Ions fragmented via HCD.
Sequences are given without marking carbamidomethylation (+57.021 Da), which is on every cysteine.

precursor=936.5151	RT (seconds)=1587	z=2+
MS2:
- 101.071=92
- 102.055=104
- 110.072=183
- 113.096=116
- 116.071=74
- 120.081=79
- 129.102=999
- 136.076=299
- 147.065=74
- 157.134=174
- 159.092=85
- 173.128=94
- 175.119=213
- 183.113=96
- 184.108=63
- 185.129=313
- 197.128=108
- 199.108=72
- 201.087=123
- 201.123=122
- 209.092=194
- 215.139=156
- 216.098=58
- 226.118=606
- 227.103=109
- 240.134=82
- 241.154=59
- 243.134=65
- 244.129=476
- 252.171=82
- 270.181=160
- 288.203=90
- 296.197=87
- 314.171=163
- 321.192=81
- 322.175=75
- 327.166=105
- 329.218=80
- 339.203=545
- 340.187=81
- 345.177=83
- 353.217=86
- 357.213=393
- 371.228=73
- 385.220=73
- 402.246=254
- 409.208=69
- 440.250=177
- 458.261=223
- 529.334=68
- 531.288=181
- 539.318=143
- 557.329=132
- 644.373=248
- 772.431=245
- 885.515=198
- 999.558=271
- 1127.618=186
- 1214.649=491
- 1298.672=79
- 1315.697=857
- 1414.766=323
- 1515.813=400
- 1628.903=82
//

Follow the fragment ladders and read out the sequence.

The neutral mass calculated from the precursor m/z 936.5151 and charge 2+ is 1871.016 Da.

y fragments, read from the C-terminus, starting with one water and one proton (19.018):
y1 175.119: +156.101 = R
y2 288.203: +113.084 = L/I
y3 402.246: +114.043 = N
y4 531.288: +129.042 = E
y5 644.373: +113.085 = L/I
y6 772.431: +128.058 = Q
y7 885.515: +113.084 = L/I
y8 999.558: +114.043 = N
y9 1127.618: +128.060 = Q
y10 1214.649: +87.031 = S
y11 1315.697: +101.048 = T
y12 1414.766: +99.069 = V
y13 1515.813: +101.047 = T
y14 1628.903: +113.090 = L/I
From: last y ion; to: whole peptide (MH+); difference: 243.12 = a gap that fits D + K, or G + W, or R + S (order open)

b series from the N-terminal end, starting value H+ (1.007):
b2 244.129: +243.122 = a gap that fits D + K, or R + S (order open)
b3 357.213: +113.084 = L/I
b4 458.261: +101.048 = T
b5 557.329: +99.068 = V

Reading, N- to C-terminus: [243.122]LTVTSQNLQLENLR (unresolved stretches are given as masses). L = Leu or Ile.

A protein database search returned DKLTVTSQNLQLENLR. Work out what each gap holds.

DK weighs 243.122, for the gap of 243.122.
Its calculated mass is 1871.011 Da, and the precursor gives 1871.016.

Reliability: 0.99
Assignments:
1315.697,y11
226.118,b2-H2O
339.203,b3-H2O
1214.649,y10
244.129,b2
1515.813,y13
357.213,b3
1414.766,y12
999.558,y8
402.246,y3
644.373,y5
772.431,y6
458.261,b4
175.119,y1
885.515,y7
1127.618,y9
531.288,y4
440.250,b4-H2O
215.139,internal-LT
539.318,b5-H2O
557.329,b5
201.123,internal-TV
227.103,b2-NH3
197.128,internal-LT-H2O
102.055,imm. E
183.113,internal-TV-H2O
173.128,internal-TV-CO
101.071,imm. Q
288.203,y2
1628.903,y14
340.187,b3-NH3
329.218,a3
1298.672,y11-NH3
385.220,y3-NH3
529.334,a5
243.134,internal-LE
216.098,internal-SQ